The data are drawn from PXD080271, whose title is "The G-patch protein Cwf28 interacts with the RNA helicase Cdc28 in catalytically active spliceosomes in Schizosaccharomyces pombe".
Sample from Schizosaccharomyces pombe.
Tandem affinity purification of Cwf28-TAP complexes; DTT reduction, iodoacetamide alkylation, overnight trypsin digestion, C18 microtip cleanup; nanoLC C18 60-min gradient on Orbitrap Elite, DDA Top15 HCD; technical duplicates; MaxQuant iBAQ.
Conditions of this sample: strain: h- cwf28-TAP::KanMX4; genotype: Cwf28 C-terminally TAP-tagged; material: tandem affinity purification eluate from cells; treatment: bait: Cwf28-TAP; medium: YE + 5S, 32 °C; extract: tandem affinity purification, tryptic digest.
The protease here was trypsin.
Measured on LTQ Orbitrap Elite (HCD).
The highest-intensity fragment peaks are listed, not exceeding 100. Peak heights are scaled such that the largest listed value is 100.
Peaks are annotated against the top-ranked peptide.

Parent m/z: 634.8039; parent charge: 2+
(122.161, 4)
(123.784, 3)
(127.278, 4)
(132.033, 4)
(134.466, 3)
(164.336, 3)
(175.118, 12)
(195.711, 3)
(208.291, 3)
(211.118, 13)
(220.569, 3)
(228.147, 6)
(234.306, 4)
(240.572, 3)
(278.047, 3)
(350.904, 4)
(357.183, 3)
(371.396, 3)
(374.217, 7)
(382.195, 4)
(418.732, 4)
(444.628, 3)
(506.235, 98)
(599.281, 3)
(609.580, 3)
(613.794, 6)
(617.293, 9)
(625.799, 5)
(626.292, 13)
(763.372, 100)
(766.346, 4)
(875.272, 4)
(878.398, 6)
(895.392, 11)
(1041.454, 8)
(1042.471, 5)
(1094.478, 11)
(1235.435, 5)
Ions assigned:
y1 +R	175.118
y3 +QA	374.217
y6 +PYE	763.372
y6^2	382.195
y7 +D	878.398
y8 +Y	1041.454
y9^2 +R	599.281
b2 +AR	228.147
b4 +YD	506.235
b6 +PY	766.346
b7 +E	895.392
b9 +QA	1094.478
y3-NH3	357.183
b2-NH3	211.118
p-H2O^2	625.799
p-NH3^2	626.292
Call: ARYDPYEQAR
Probability correct: 99%
Elemental formula: C55H81N17O18; Calculated mass: 1267.5945 Da; Precursor mass error: -1.0 ppm; Bonds covered: 7 of 9; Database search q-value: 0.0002; Source protein: Elongator complex protein 3 (elp3, O14023); Position in protein: 137-146; Organism: Schizosaccharomyces pombe; Observed mass: 1267.593 Da; Residues whose order the peaks leave open: P5-Y6, Q8-A9